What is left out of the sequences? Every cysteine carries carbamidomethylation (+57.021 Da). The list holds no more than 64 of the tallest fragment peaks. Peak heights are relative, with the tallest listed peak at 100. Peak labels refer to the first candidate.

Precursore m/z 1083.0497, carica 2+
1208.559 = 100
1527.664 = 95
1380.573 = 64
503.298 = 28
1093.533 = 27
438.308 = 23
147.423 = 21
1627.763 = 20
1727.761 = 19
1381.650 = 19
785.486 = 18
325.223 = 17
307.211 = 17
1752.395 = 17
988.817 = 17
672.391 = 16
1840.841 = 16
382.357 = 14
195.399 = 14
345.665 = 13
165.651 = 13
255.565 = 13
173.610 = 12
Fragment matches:
| m/z | ion |
|---|---|
| 503.298 | y5 |
| 1093.533 | y10 |
| 1208.559 | y11 |
| 1527.664 | y14 |
| 1727.761 | y16 |
| 1840.841 | y17 |
| 325.223 | b3 |
| 438.308 | b4 |
| 785.486 | b7 |
| 307.211 | b3-H2O |
Candidate peptides:
  KPVLTVFGS(+27.99)DYNTPDGTGIR 40%
Neutral mass: 2164.085 Da

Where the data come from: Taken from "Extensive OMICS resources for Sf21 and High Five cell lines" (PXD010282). Organisms in this study: Spodoptera frugiperda and Trichoplusia ni. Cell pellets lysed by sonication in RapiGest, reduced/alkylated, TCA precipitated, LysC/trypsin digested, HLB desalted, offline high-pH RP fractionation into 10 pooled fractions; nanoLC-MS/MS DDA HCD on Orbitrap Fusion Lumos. The sample: strain: High Five; material: cells; extract: tryptic peptides, high pH reversed-phase prefractionated; method: MaxQuant Andromeda peak list, HCD FTMS. Protease for the digest: trypsin. The peak lists were processed by MaxQuant, which moves fragments of known charge to their 1+ m/z.